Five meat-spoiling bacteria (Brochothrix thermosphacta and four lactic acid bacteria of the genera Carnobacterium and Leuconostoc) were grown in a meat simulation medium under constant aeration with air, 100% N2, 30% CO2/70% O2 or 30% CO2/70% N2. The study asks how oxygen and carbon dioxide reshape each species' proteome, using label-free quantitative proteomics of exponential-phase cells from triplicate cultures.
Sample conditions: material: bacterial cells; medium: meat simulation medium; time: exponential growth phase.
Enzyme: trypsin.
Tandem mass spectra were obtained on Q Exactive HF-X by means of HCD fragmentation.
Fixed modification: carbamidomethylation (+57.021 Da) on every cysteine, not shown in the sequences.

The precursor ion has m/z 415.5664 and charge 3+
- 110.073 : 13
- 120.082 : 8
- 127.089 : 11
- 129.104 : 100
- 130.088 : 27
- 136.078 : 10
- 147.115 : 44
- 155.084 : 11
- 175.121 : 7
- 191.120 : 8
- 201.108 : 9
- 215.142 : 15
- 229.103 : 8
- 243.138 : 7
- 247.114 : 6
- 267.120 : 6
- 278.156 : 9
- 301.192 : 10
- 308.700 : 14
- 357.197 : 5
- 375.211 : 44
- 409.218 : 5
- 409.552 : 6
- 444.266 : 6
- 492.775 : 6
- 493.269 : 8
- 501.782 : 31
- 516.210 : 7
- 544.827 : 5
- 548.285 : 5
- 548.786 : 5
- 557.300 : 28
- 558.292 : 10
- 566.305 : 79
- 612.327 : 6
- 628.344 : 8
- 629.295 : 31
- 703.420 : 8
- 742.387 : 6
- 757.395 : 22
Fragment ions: y1 +K 147.115, y2 +M 278.156, y3 +P 375.211, y5^2 +LK 308.700, y7^2 +RD 444.266, y8^2 +D 501.782, y9^2 +E 566.305, b2 +IE 243.138, b5 +DRD 629.295, b6 +L 742.387, y1-H2O 129.104, y1-NH3 130.088, y8-H2O^2 492.775, y8-NH3^2 493.269, y9-H2O^2 557.300, a2 215.142, int. PM-CO 201.108, int. PM 229.103, int. EDRD 516.210
Assignment: IEDRDLKPMK (confidence 99%)
Modifications: none
Formula: C53H93N15O17S
Precursor error: +14.4 ppm
Explained intensity: 73%
Bond coverage: 8 of 9
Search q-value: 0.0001
Protein: Butanediol dehydrogenase (bdhA, A0A1D2L4Z9)
Species: Brochothrix thermosphacta
Measured neutral mass: 1243.677 Da
Residues the ladder does not order: R4-D5